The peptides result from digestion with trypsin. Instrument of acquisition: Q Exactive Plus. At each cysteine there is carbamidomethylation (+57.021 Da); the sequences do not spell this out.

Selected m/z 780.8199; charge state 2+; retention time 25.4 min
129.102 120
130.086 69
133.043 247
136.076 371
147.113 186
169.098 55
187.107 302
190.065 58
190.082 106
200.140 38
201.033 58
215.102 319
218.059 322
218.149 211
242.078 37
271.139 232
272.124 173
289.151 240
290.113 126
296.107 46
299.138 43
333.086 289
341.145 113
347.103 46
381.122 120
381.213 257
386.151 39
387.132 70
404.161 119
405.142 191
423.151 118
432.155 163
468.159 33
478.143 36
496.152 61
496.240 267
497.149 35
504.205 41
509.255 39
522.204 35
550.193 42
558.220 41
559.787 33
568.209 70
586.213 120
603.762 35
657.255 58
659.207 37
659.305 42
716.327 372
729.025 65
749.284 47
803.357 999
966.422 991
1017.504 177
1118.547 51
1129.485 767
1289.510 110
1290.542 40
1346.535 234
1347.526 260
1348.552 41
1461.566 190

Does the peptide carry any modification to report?
Modifications to report: none.

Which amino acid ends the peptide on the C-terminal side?
K = lysine.

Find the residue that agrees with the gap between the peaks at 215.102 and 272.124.
It works out to 57.022, which fits glycine (G) (residue mass 57.021).

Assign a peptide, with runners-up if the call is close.
VDGCYYSGYDYAK
Probability: 99%
Other contenders: n/a

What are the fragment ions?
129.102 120 y1-18
130.086 69 y1-17
133.043 247 immonium C(cam)
136.076 371 immonium Y
147.113 186 y1
169.098 55 n/a
187.107 302 a2
190.065 58 internal GC-28
190.082 106 n/a
200.140 38 y2-18
201.033 58 n/a
215.102 319 b2
218.059 322 internal GC
218.149 211 y2
242.078 37 n/a
271.139 232 n/a
272.124 173 b3
289.151 240 n/a
290.113 126 n/a
296.107 46 n/a
299.138 43 n/a
333.086 289 internal DGC
341.145 113 n/a
347.103 46 n/a
381.122 120 internal GCY
381.213 257 y3
386.151 39 n/a
387.132 70 n/a
404.161 119 a4
405.142 191 n/a
423.151 118 internal SGYD
432.155 163 b4
468.159 33 n/a
478.143 36 n/a
496.152 61 internal DGCY
496.240 267 y4
497.149 35 n/a
504.205 41 n/a
509.255 39 n/a
522.204 35 n/a
550.193 42 n/a
558.220 41 n/a
559.787 33 n/a
568.209 70 n/a
586.213 120 n/a
603.762 35 n/a
657.255 58 n/a
659.207 37 n/a
659.305 42 y5
716.327 372 y6
729.025 65 n/a
749.284 47 n/a
803.357 999 y7
966.422 991 y8
1017.504 177 n/a
1118.547 51 n/a
1129.485 767 y9
1289.510 110 y10
1290.542 40 n/a
1346.535 234 y11
1347.526 260 n/a
1348.552 41 n/a
1461.566 190 y12

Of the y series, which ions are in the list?
y1, y2, y3, y4, y5, y6, y7, y8, y9, y10, y11 and y12.

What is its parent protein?
Alpha-galactosidase (NEZAVI_LOCUS4117, A0A9P0E3X6), residues 173 to 185.